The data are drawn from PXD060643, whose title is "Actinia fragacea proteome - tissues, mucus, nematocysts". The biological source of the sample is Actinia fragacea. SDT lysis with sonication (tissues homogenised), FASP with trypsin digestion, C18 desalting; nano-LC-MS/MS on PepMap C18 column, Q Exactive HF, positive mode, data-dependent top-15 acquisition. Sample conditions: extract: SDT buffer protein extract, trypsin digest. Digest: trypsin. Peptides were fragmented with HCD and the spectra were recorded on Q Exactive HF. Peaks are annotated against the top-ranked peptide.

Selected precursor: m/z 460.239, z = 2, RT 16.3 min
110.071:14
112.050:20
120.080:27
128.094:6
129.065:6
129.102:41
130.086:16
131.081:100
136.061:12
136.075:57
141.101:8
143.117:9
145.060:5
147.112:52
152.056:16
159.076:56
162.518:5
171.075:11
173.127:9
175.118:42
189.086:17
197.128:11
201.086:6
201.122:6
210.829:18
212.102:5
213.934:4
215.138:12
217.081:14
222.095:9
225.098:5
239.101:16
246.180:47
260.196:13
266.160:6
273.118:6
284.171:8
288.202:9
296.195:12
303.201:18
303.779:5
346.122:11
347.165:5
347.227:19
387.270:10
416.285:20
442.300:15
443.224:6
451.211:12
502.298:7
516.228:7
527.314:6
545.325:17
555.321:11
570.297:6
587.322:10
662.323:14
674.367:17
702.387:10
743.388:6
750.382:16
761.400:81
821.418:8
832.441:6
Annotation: [(147.11, "y1"), (246.18, "y2"), (303.20, "y3"), (416.29, "y4"), (545.33, "y5"), (674.37, "y6"), (761.40, "y7"), (832.44, "y8"), (159.08, "b2"), (129.10, "y1-H2O"), (130.09, "y1-NH3"), (527.31, "y5-H2O"), (743.39, "y7-H2O"), (131.08, "a2"), (189.09, "internal SE-CO"), (217.08, "internal SE"), (346.12, "internal SEE")]
First choice: SASEELGVK
Probability: 0.99
Mods: none
Calculated monoisotopic mass: 918.4658 Da
Bond coverage: 8 of 8
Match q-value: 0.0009
Protein: Sorbin and SH3 domain-containing protein 1 homolog isoform X1 (LOC116305057, A0A6P8IXZ5)
Protein positions: 534-542